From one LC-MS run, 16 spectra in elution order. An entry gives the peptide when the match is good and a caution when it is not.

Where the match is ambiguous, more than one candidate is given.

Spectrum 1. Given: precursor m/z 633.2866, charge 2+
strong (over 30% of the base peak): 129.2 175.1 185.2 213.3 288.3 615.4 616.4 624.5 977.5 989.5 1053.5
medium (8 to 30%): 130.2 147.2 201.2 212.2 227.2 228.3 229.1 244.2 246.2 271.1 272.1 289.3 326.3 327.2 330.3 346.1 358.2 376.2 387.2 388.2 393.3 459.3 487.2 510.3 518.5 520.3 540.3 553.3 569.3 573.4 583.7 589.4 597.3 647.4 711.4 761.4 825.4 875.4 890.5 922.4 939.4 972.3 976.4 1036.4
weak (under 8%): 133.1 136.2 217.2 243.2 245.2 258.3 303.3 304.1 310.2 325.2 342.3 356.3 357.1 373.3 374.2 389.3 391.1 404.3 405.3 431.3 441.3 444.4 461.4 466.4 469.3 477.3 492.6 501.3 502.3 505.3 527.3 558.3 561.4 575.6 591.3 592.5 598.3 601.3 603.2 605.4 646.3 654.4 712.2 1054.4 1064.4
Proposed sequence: VINNNGNM[+15.9949]W[+31.9898]R, probability 90%
Mods: oxidation on M8 and dioxidation on W9
Formula: C51H80N18O18S
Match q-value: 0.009
Neutral mass: 1264.559 Da
Order not fixed by the main ion series: V1-I2
What each peak is:
m/z 175.1: y(1)
m/z 185.2: a(2)
m/z 213.3: b(2)
m/z 310.2: b(3)-NH3
m/z 327.2: b(3)
m/z 356.3: y(5)^2+
m/z 376.2: y(2)-NH3
m/z 393.3: y(2)
m/z 441.3: b(4)
m/z 540.3: y(3)
m/z 624.5: precursor-H2O^2+
m/z 654.4: y(4)
m/z 711.4: y(5)
m/z 712.2: y(5) iso1
m/z 825.4: y(6)
m/z 922.4: y(7)-NH3
m/z 939.4: y(7)
m/z 1036.4: y(8)-NH3
m/z 1053.5: y(8)
m/z 1054.4: y(8) iso1

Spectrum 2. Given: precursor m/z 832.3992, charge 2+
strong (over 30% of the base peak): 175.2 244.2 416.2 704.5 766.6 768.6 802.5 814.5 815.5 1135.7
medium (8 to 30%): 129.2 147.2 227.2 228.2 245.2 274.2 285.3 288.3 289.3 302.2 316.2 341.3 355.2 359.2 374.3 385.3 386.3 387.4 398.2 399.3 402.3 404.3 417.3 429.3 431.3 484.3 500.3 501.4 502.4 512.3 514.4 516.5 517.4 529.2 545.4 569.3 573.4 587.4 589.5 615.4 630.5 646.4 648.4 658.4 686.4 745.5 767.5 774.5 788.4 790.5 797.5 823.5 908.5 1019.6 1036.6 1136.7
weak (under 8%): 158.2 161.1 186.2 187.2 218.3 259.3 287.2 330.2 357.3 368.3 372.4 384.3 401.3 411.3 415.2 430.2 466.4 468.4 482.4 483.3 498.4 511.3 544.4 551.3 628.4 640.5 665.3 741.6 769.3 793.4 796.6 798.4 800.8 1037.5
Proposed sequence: [+42.0106]-DSNGIVQYDNSGKPK, probability 70%
Neutral mass: 1662.784 Da
What each peak is:
m/z 129.2: y(1)-H2O
m/z 147.2: y(1)
m/z 158.2: b(1)
m/z 227.2: y(2)-NH3 or b(2)-H2O
m/z 244.2: y(2)
m/z 245.2: b(2)
m/z 359.2: b(3)
m/z 372.4: y(3)
m/z 398.2: b(4)-H2O
m/z 411.3: y(4)-H2O
m/z 416.2: b(4)
m/z 417.3: b(4) iso1
m/z 429.3: y(4)
m/z 498.4: y(5)-H2O
m/z 511.3: b(5)-H2O
m/z 512.3: b(5)-NH3
m/z 516.5: y(5)
m/z 529.2: b(5)
m/z 628.4: b(6)
m/z 630.5: y(6)
m/z 745.5: y(7)
m/z 823.5: precursor-H2O^2+
m/z 908.5: y(8)
m/z 1019.6: y(9)-NH3
m/z 1036.6: y(9)
m/z 1037.5: y(9) iso1
m/z 1135.7: y(10)
m/z 1136.7: y(10) iso1

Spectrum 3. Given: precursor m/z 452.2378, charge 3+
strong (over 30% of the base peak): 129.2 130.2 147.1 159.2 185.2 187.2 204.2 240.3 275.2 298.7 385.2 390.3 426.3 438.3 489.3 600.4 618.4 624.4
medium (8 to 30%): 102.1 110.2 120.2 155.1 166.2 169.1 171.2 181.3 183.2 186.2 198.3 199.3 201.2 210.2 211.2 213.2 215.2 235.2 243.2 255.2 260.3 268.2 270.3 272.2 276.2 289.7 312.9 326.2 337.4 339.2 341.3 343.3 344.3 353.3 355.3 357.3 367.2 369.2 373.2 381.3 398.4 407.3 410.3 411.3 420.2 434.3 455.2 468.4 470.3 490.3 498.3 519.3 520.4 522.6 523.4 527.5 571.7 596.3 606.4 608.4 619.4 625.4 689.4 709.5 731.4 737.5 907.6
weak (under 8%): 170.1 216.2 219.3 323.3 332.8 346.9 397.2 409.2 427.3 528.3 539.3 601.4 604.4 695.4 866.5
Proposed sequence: E[-18.0106]KPTWLEVDAGK, probability 90%
Mods: dehydration on E1
Formula: C62H95N15O19
Neutral mass: 1353.692 Da
Order not fixed by the main ion series: E1-K2, P3-T4
What each peak is:
m/z 129.2: y(1)-H2O
m/z 130.2: y(1)-NH3
m/z 147.1: y(1)
m/z 159.2: imm(W)
m/z 204.2: y(2)
m/z 240.3: b(2)
m/z 275.2: y(3)
m/z 312.9: b(5)^2+
m/z 369.2: b(6)^2+
m/z 373.2: y(4)-NH3
m/z 390.3: y(4)
m/z 420.2: b(4)-H2O
m/z 438.3: b(4)
m/z 489.3: y(5)
m/z 490.3: y(5) iso1
m/z 606.4: b(5)-H2O
m/z 618.4: y(6)
m/z 619.4: y(6) iso1
m/z 624.4: b(5)
m/z 625.4: b(5) iso1
m/z 731.4: y(7)
m/z 737.5: b(6)
m/z 866.5: b(7)

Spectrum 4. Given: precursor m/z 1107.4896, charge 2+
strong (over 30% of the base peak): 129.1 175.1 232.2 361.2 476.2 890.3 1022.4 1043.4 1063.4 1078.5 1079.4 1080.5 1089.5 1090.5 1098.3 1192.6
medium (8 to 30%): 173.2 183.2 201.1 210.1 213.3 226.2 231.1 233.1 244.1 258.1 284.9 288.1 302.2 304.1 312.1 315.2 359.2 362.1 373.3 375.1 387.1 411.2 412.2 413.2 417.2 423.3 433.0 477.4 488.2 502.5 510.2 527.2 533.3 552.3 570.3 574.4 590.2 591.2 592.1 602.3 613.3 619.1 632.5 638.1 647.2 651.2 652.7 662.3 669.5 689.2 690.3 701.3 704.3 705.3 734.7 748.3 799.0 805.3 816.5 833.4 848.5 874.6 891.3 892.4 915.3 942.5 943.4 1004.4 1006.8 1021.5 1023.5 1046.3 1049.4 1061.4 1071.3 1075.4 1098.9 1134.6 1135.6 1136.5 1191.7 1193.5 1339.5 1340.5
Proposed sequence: VTEGEDDKFIGMGEIDDEGR isolated at M+2, probability 90%; or VTEGDDEKFIGMGEIDDEGR isolated at M+2, probability 10%
The fragments do not clearly separate these candidates.
Mods: none
Formula: C91H142N24O38S
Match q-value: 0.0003
Neutral mass: 2212.965 Da (M+2 peak)
Order not fixed by the main ion series: V1-T2, E3-G4, E5-I10, G11-M12, I15-D16
What each peak is (best match):
m/z 173.2: a(2)
m/z 175.1: y(1)
m/z 183.2: b(2)-H2O
m/z 201.1: b(2)
m/z 232.2: y(2)
m/z 302.2: a(3)
m/z 312.1: b(3)-H2O
m/z 359.2: a(4)
m/z 361.2: y(3)
m/z 362.1: y(3) iso1
m/z 387.1: b(4)
m/z 476.2: y(4)
m/z 488.2: a(5)
m/z 613.3: b(6)-H2O
m/z 704.3: y(6)
m/z 833.4: y(7)
m/z 890.3: y(8)
m/z 891.3: y(8) iso1
m/z 1004.4: b(9)-NH3 or y(9)-NH3
m/z 1021.5: y(9) or b(9)
m/z 1061.4: y(10)-NH3
m/z 1078.5: y(10)
m/z 1098.3: precursor-NH3^2+
m/z 1134.6: b(10)
m/z 1191.7: y(11) or b(11)

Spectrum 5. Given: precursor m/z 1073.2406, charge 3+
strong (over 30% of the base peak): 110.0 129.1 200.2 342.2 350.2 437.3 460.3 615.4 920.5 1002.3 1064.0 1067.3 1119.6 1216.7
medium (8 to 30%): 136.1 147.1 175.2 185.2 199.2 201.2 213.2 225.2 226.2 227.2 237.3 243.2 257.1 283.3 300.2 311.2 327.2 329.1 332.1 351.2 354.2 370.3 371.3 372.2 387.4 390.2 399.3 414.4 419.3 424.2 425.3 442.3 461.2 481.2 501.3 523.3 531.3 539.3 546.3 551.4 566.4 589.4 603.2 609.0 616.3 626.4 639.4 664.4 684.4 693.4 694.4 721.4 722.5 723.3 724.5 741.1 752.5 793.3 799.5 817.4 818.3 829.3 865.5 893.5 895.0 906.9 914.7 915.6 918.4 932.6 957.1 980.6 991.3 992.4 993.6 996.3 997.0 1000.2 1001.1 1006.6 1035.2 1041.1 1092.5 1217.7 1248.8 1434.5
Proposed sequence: LVHSFHSYFLRPGDSQKPIIYDVEVLR isolated at M+2, probability 90%; or LVHSFHSYFLRPGDSQ[+0.9840]KPIIYDVEVLR isolated at M+1, probability 5%
Either deamidation, or the instrument picked a heavier isotope.
Mods: none
Formula: C150H227N39O40
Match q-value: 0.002
Neutral mass: 3216.700 Da (M+2 peak)
Order not fixed by the main ion series: L1-V2, F5-H6, S7-K17, Y21-D22, V23-E24, V25-L26
What each peak is (best match):
m/z 110.0: imm(H)
m/z 136.1: imm(Y)
m/z 175.2: y(1)
m/z 185.2: a(2)
m/z 213.2: b(2)
m/z 350.2: b(3)
m/z 351.2: b(3) iso1
m/z 387.4: y(3)
m/z 437.3: b(4)
m/z 609.0: y(10)^2+
m/z 615.4: y(5)
m/z 693.4: a(6)
m/z 721.4: b(6)
m/z 893.5: y(7)
m/z 1002.3: y(25)^3+
m/z 1006.6: y(8)
m/z 1119.6: y(9)
m/z 1216.7: y(10)
m/z 1217.7: y(10) iso1

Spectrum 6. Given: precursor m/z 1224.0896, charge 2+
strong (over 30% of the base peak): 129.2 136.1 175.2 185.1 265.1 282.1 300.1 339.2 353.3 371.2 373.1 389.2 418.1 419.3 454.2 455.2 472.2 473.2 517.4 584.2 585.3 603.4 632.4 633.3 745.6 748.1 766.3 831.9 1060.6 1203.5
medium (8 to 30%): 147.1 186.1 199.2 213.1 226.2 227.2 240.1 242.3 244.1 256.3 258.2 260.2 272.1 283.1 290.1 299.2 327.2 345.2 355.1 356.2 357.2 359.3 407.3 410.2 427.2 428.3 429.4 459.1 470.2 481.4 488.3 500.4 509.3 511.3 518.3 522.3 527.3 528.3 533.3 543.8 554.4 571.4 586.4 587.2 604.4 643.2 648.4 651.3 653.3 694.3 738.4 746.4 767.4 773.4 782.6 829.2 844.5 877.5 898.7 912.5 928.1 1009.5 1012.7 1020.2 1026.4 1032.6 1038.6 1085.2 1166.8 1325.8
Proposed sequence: DPSATMYDQLTYSEVLDKELK isolated at M+1, probability 99%
Mods: none
Formula: C107H168N24O39S
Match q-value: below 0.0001
Neutral mass: 2446.165 Da (M+1 peak)
Order not fixed by the main ion series: D1-P2, D8-Q9, L10-Y12, S13-E14
What each peak is:
m/z 129.2: y(1)-H2O
m/z 136.1: imm(Y)
m/z 147.1: y(1)
m/z 185.1: a(2)
m/z 213.1: b(2)
m/z 260.2: y(2)
m/z 272.1: a(3)
m/z 282.1: b(3)-H2O
m/z 300.1: b(3)
m/z 353.3: b(4)-H2O
m/z 371.2: b(4)
m/z 389.2: y(3)
m/z 454.2: b(5)-H2O
m/z 455.2: b(5)-H2O iso1
m/z 472.2: b(5)
m/z 500.4: y(4)-NH3
m/z 517.4: y(4)
m/z 518.3: y(4) iso1
m/z 585.3: b(6)-H2O
m/z 586.4: b(6)-H2O iso1
m/z 603.4: b(6)
m/z 604.4: b(6) iso1
m/z 632.4: y(5)
m/z 738.4: a(7)
m/z 745.6: y(6)
m/z 766.3: b(7)
m/z 767.4: b(7) iso1
m/z 844.5: y(7)
m/z 1009.5: b(9)
m/z 1038.6: y(17)^2+
m/z 1060.6: y(9)

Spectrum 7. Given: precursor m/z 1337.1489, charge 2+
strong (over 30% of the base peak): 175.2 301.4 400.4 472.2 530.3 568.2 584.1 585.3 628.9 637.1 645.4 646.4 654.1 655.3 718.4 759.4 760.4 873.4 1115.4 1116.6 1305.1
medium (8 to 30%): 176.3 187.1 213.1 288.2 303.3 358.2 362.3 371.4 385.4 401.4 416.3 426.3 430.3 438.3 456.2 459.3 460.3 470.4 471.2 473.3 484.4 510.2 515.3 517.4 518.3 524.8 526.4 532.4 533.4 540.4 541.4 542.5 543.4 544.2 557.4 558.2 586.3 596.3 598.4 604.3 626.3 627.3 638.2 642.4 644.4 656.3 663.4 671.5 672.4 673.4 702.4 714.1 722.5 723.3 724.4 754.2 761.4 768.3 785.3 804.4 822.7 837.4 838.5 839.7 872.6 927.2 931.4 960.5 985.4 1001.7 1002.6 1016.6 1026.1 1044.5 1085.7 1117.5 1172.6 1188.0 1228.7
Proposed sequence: EQYNM[+15.9949]LGGKYQGTILSIDDNLQR isolated at M+1, probability 30%; or EQYN[+0.9840]M[+15.9949]LGGKYQGTILSIDDNLQR, probability 5%; or EQYNM[+15.9949]LGGKYQ[+0.9840]GTILSIDDNLQR, probability 5%
Either deamidation, or the instrument picked a heavier isotope.
Neutral mass: 2672.283 Da (M+1 peak)
What each peak is (best match):
m/z 175.2: y(1)
m/z 303.3: y(2)
m/z 416.3: y(3)
m/z 518.3: b(4)-NH3
m/z 530.3: y(4)
m/z 644.4: y(11)^2+
m/z 645.4: y(5)
m/z 760.4: y(6)
m/z 761.4: y(6) iso1
m/z 873.4: y(7)
m/z 960.5: y(8)
m/z 1172.6: a(10)

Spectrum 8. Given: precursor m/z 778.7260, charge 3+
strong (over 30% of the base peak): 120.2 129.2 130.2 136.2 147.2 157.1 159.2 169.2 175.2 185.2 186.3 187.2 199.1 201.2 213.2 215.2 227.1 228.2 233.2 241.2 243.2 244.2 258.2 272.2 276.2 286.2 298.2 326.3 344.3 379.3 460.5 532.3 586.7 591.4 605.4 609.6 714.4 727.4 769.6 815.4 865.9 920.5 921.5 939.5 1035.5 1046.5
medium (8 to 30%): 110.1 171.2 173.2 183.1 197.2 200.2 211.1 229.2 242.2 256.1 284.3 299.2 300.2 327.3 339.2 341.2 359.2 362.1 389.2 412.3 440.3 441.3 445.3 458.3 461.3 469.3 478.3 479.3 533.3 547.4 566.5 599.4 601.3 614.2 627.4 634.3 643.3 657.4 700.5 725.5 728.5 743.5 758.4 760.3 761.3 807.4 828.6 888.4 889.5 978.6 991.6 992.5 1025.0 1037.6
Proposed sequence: IETLFTNDLDHGPYISE[+14.0157]TVR, probability 60%
Neutral mass: 2333.156 Da
What each peak is:
m/z 110.1: imm(H)
m/z 120.2: imm(F)
m/z 136.2: imm(Y)
m/z 175.2: y(1)
m/z 215.2: a(2)
m/z 243.2: b(2)
m/z 256.1: y(2)-H2O
m/z 344.3: b(3)
m/z 605.4: y(5)
m/z 727.4: b(13)^2+
m/z 758.4: y(13)^2+
m/z 815.4: y(14)^2+
m/z 939.5: y(16)^2+
m/z 978.6: y(8)
m/z 1035.5: y(9)
m/z 1046.5: y(18)^2+

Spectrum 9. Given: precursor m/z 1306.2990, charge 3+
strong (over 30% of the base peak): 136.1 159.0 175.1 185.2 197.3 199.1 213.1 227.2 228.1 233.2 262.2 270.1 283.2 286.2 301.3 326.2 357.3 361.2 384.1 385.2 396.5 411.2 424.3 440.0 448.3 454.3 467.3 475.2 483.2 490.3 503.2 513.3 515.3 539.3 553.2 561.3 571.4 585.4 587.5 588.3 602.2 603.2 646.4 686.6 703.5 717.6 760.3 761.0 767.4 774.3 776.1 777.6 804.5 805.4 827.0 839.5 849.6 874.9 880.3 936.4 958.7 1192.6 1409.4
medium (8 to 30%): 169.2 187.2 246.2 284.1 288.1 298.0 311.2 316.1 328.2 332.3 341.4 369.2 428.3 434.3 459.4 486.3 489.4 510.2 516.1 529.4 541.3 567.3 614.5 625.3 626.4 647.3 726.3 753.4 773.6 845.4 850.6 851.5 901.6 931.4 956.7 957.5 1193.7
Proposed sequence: RLDNFGTPEYSEPGSGGFVGDTLLVNGAQSPYVEVSR isolated at M+2, probability 70%; or RLDNFGTPEYSEPGSGGFVGDTLLVN[+0.9840]GAQSPYVEVSR isolated at M+1, probability 25%
Either deamidation, or the instrument picked a heavier isotope.
Neutral mass: 3915.875 Da (M+2 peak)
What each peak is (best match):
m/z 136.1: imm(Y)
m/z 175.1: y(1)
m/z 262.2: y(2)
m/z 357.3: a(3)
m/z 361.2: y(3)
m/z 385.2: b(3)
m/z 490.3: y(4)
m/z 646.4: b(5)
m/z 647.3: b(5) iso1
m/z 703.5: b(6) or y(13)^2+
m/z 804.5: b(7)
m/z 805.4: b(7) iso1
m/z 849.6: y(7)
m/z 850.6: y(7) iso1
m/z 901.6: b(8)
m/z 936.4: y(8)
m/z 956.7: b(18)^2+
m/z 1192.6: y(11)

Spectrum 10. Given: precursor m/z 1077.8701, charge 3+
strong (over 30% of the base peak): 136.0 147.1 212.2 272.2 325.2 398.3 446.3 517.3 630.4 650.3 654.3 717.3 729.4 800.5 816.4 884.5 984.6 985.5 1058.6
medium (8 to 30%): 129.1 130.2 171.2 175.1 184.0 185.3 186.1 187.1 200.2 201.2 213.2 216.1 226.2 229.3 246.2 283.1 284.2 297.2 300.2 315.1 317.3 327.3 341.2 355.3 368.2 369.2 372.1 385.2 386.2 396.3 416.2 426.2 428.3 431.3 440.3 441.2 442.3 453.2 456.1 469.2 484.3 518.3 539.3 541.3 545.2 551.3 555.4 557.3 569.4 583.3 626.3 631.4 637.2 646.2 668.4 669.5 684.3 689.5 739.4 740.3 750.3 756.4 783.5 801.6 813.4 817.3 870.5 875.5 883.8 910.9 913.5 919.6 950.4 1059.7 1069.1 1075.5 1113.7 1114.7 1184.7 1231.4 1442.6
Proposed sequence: GK[+57.0215]GMNTAVGDEGGYAPNLGSNAEALAVIAEAVK, probability 60%; or [+57.0215]-GKGMNTAVGDEGGYAPNLGSNAEALAVIAEAVK, probability 10%
The site of the modification is ambiguous.
Neutral mass: 3230.588 Da
What each peak is (best match):
m/z 129.1: y(1)-H2O
m/z 136.0: imm(Y)
m/z 147.1: y(1)
m/z 216.1: b(4)^2+
m/z 246.2: y(2)
m/z 272.2: a(3)
m/z 283.1: b(3)-NH3
m/z 300.2: b(3)
m/z 317.3: y(3)
m/z 431.3: b(4)
m/z 446.3: y(4)
m/z 517.3: y(5)
m/z 518.3: y(5) iso1
m/z 545.2: b(5)
m/z 557.3: y(11)^2+
m/z 630.4: y(6)
m/z 631.4: y(6) iso1
m/z 646.2: b(6)
m/z 717.3: b(7)
m/z 729.4: y(7)
m/z 800.5: y(8)
m/z 801.6: y(8) iso1
m/z 816.4: b(8)
m/z 817.3: b(8) iso1
m/z 884.5: y(18)^2+
m/z 913.5: y(9)
m/z 919.6: y(19)^2+
m/z 984.6: y(10)
m/z 985.5: y(10) iso1
m/z 1113.7: y(11)
m/z 1114.7: y(11) iso1
m/z 1184.7: y(12)

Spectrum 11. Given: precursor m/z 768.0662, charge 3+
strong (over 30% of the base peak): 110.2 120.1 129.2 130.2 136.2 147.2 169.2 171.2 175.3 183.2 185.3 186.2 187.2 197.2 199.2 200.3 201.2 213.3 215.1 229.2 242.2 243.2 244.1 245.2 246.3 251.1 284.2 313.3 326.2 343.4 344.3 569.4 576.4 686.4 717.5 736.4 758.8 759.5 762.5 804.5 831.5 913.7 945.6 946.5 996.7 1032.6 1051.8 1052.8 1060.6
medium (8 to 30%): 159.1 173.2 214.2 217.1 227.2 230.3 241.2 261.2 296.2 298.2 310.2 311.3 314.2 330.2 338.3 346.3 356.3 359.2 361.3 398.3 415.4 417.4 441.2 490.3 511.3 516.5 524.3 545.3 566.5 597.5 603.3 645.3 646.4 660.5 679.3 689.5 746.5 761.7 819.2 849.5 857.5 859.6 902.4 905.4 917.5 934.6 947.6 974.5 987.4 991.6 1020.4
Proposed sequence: VLLHLIDIDPIDGSDPVEN[+0.9840]AR, probability 95%
Mods: deamidation on N19
Formula: C101H164N26O35
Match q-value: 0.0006
Neutral mass: 2301.177 Da
Order not fixed by the main ion series: V1-L2, H4-L5, P10-I11, G13-D15
What each peak is:
m/z 110.2: imm(H)
m/z 175.3: y(1)
m/z 185.3: a(2)
m/z 213.3: b(2)
m/z 246.3: y(2)
m/z 326.2: b(3)
m/z 361.3: y(3)
m/z 490.3: y(4)
m/z 576.4: b(5)
m/z 686.4: y(6)
m/z 689.5: b(6)
m/z 762.5: precursor-H2O^3+
m/z 804.5: b(7)
m/z 857.5: b(16)^2+
m/z 917.5: b(8)
m/z 945.6: y(9)
m/z 946.5: y(9) iso1
m/z 1032.6: b(9)
m/z 1060.6: y(10)

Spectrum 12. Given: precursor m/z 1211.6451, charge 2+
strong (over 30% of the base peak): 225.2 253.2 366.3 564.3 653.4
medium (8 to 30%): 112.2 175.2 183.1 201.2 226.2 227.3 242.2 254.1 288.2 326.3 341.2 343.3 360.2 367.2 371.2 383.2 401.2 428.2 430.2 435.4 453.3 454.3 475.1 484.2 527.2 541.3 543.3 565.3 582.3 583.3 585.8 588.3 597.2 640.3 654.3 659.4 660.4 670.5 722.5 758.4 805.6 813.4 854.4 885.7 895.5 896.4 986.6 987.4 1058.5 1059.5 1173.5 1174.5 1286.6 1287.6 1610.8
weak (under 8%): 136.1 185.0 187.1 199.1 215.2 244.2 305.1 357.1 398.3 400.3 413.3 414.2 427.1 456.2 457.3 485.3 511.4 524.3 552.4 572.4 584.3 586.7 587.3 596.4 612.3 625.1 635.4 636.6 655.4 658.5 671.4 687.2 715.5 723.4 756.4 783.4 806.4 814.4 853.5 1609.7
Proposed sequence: [+26.0157]-LLLSEAC[+57.0215]PLILDYHVALDNAR, probability 90%
Mods: an acetaldehyde adduct on the N-terminus and carbamidomethylation on C7
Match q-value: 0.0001
Neutral mass: 2421.276 Da
Order not fixed by the main ion series: L1-L2, P8-I10, N19-A20
What each peak is:
m/z 112.2: a(1)
m/z 136.1: imm(Y)
m/z 175.2: y(1)
m/z 225.2: a(2)
m/z 253.2: b(2)
m/z 360.2: y(3)
m/z 366.3: b(3)
m/z 367.2: b(3) iso1
m/z 435.4: b(4)-H2O
m/z 453.3: b(4)
m/z 454.3: b(4) iso1
m/z 475.1: y(4)
m/z 564.3: b(5)-H2O
m/z 565.3: b(5)-H2O iso1
m/z 582.3: b(5)
m/z 587.3: y(10)^2+
m/z 588.3: y(5)
m/z 635.4: b(6)-H2O
m/z 653.4: b(6)
m/z 659.4: y(6)
m/z 660.4: y(6) iso1
m/z 758.4: y(7)
m/z 805.6: y(14)^2+
m/z 813.4: b(7)
m/z 814.4: b(7) iso1
m/z 885.7: y(15)^2+
m/z 895.5: y(8)
m/z 1058.5: y(9)
m/z 1173.5: y(10)
m/z 1286.6: y(11)

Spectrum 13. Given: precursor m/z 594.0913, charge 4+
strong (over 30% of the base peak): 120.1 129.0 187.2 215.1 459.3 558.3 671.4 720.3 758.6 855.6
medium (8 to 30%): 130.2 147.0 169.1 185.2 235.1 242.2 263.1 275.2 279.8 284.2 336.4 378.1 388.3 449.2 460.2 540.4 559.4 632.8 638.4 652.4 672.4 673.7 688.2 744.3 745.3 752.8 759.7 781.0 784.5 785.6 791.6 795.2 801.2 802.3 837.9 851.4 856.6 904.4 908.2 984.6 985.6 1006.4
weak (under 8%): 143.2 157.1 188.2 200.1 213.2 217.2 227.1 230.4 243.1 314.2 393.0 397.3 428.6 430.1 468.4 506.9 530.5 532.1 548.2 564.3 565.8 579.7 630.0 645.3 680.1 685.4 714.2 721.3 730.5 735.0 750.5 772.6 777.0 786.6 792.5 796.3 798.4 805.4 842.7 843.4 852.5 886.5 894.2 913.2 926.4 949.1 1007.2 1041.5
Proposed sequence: no reliable match
Neutral mass: 2372.336 Da

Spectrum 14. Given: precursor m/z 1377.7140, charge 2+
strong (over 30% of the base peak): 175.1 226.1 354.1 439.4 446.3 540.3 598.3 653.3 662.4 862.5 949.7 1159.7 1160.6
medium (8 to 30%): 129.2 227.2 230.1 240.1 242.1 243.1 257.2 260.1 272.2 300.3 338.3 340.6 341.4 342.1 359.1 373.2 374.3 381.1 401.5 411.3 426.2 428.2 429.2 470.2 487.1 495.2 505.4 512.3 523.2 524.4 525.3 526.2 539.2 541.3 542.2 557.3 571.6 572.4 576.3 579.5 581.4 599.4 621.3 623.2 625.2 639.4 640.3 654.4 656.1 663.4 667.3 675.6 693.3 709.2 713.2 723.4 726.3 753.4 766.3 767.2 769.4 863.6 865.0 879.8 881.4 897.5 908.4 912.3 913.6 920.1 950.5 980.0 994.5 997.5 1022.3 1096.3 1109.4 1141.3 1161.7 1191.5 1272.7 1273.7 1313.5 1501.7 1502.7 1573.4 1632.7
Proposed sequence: AWDPQQGEILLNDLPLSSLSESALR isolated at M+2, probability 98%
Mods: none
Formula: C121H194N32O41
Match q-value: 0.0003
Neutral mass: 2753.413 Da (M+2 peak)
Order not fixed by the main ion series: A1-D3, G7-L11, N12-D13, P15-L16, S18-L19, S20-E21, S22-L24
What each peak is:
m/z 175.1: y(1)
m/z 230.1: a(2)
m/z 240.1: b(2)-H2O
m/z 373.2: b(3)
m/z 446.3: y(4)
m/z 470.2: b(4)
m/z 598.3: b(5)
m/z 599.4: b(5) iso1
m/z 662.4: y(6)
m/z 663.4: y(6) iso1
m/z 726.3: b(6)
m/z 766.3: b(7)-NH3
m/z 862.5: y(8)
m/z 863.6: y(8) iso1
m/z 912.3: b(8) or y(17)-H2O^2+
m/z 949.7: y(9)
m/z 997.5: a(9)
m/z 1159.7: y(11)
m/z 1272.7: y(12)
m/z 1273.7: y(12) iso1
m/z 1501.7: y(14)

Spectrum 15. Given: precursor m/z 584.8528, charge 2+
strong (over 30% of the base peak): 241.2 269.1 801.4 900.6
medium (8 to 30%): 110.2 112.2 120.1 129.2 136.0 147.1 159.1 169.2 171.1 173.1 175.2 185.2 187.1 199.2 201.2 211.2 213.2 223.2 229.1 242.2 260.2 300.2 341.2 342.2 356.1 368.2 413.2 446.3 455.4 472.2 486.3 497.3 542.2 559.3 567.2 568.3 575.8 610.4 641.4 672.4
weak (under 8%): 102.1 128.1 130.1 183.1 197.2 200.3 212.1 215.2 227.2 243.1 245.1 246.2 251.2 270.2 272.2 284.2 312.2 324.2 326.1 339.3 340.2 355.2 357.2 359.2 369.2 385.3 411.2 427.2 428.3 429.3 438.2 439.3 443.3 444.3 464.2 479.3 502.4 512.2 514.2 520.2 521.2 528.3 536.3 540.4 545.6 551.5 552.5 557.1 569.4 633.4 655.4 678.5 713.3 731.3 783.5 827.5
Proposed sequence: [+26.0157]-ELVELLWLK, probability 90%
Mods: an acetaldehyde adduct on the N-terminus
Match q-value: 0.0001
Neutral mass: 1167.691 Da
Order not fixed by the main ion series: E1-L2
What each peak is:
m/z 128.1: a(1)
m/z 129.2: y(1)-H2O
m/z 147.1: y(1)
m/z 159.1: imm(W)
m/z 241.2: a(2)
m/z 251.2: b(2)-H2O
m/z 260.2: y(2)
m/z 269.1: b(2)
m/z 368.2: b(3)
m/z 429.3: y(3)-NH3
m/z 446.3: y(3)
m/z 479.3: b(4)-H2O
m/z 497.3: b(4)
m/z 559.3: y(4)
m/z 575.8: precursor-H2O^2+
m/z 610.4: b(5)
m/z 655.4: y(5)-NH3
m/z 672.4: y(5)
m/z 783.5: y(6)-H2O
m/z 801.4: y(6)
m/z 900.6: y(7)

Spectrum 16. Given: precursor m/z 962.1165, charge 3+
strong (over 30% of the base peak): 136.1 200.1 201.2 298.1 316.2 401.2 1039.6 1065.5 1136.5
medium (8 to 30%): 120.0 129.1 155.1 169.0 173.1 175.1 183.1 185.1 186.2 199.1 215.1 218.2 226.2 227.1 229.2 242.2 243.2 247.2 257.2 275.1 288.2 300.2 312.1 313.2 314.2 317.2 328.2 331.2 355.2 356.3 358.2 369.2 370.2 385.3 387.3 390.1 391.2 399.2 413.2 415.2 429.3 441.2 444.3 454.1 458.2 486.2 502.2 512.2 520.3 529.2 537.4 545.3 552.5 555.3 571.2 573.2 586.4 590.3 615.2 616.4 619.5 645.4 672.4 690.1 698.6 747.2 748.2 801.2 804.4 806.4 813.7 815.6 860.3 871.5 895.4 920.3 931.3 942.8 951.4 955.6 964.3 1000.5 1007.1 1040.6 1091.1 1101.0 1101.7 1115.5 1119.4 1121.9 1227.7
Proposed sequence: EVPAFAADAN[+0.9840]GYLDTLVANFNEEDAAR, probability 25%
Neutral mass: 2883.328 Da
What each peak is:
m/z 120.0: imm(F)
m/z 136.1: imm(Y)
m/z 175.1: y(1)
m/z 229.2: b(2)
m/z 298.1: a(3)
m/z 300.2: y(3)-NH3
m/z 317.2: y(3)
m/z 401.2: b(8)^2+
m/z 415.2: y(4)-NH3
m/z 615.2: b(6)
m/z 804.4: y(7)
m/z 951.4: y(8)
m/z 1007.1: y(18)^2+
m/z 1065.5: y(9)
m/z 1136.5: y(10)

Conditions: The sample was prepared from Salmonella phage SPN3US. Sample conditions: material: cells; medium: M9CA medium with glucose. enzyme=trypsin. MS used: Orbitrap Fusion Lumos. Fragment masses are of low resolution, good to about 0.5 m/z.